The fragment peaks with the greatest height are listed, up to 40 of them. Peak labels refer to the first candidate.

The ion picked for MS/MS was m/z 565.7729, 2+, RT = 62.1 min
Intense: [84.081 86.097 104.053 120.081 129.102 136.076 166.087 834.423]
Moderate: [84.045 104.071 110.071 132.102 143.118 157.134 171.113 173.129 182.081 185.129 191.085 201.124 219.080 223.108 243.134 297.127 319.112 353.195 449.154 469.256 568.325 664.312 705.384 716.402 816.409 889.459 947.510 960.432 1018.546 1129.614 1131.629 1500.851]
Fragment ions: y1 +F 166.087; y2 +M 297.127; y8 960.432; b2 +VA 171.113; b8 834.423; b5-H2O 469.256; b8-H2O 816.409; a2 143.118; imm. K-NH3 84.081; imm. M 104.053; imm. F 120.081; imm. Y 136.076
Rank 1: VAKMGPYSMF
Estimated confidence: 0.90
Other candidates: none found
Formula: C52H79N11O13S2; Precursor mass error: +1.1 ppm; Share of listed intensity explained: 44%; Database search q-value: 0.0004; Species: Homo sapiens; Neutral mass: 1129.531 Da; Order not shown by the fragments: V1-A2, K3-S8
Probably co-isolated: LAIEHVRFF (2+), giving b2 185.129; y4 568.325; y5 705.384; y7 947.510; y8 1018.546

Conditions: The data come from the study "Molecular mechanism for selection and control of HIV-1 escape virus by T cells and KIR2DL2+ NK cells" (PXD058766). The study's record names Homo sapiens and Human immunodeficiency virus 1. Experimental condition: strain: CD4.221-C*12:02; material: B lymphoblastoid cells; treatment: HIV-1 NL4-3 PolV472A infection; genotype: virus Pol V472A mutant; time: 3 days post infection; extract: HLA class I peptides (W6/32 immunoprecipitation); fraction: even fraction pool. Protease: none. Mass spectrometer: Q Exactive HF.